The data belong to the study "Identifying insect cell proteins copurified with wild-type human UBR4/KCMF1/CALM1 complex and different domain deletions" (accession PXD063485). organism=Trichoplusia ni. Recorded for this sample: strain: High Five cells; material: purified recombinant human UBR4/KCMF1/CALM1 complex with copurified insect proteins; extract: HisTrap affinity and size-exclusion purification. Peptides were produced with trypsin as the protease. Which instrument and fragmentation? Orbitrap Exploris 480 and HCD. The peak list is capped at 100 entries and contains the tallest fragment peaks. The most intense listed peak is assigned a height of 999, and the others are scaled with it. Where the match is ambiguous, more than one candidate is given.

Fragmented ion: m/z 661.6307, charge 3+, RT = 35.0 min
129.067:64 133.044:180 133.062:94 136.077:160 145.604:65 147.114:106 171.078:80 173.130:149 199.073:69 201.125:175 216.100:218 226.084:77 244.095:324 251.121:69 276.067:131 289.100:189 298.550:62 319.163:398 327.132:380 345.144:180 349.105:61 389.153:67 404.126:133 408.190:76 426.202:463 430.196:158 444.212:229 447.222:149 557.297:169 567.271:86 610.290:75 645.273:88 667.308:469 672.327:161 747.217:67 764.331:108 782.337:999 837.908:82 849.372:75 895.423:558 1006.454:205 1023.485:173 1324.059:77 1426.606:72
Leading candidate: NETVIDC[Carbamidomethyl]QQIDGYQGDK, confident
Mods: carbamidomethylation on C7
Elemental formula: C81H127N23O33S
Intensity explained: 87%
Bond coverage: 13 of 16
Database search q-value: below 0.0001
Observed mass: 1981.870 Da
Peak assignments: 147.114 -> y1 | 319.163 -> y3 | 447.222 -> y4 | 610.290 -> y5 | 667.308 -> y6 | 782.337 -> y7 | 895.423 -> y8 | 1023.485 -> y9 | 1426.606 -> y12 | 244.095 -> b2 | 345.144 -> b3 | 444.212 -> b4 | 557.297 -> b5 | 672.327 -> b6 | 430.196 -> y4-NH3 | 764.331 -> y7-H2O | 1006.454 -> y9-NH3 | 567.271 -> y10-H2O²⁺ | 226.084 -> b2-H2O | 327.132 -> b3-H2O | 426.202 -> b4-H2O | 216.100 -> a2 | 173.130 -> internal TV-CO | 201.125 -> internal TV | 276.067 -> internal DC[Carbamidomethyl] | 289.100 -> internal C[Carbamidomethyl]Q | 389.153 -> internal IDC[Carbamidomethyl] | 404.126 -> internal DC[Carbamidomethyl]Q | 133.044 -> immonium C(cam) | 136.077 -> immonium Y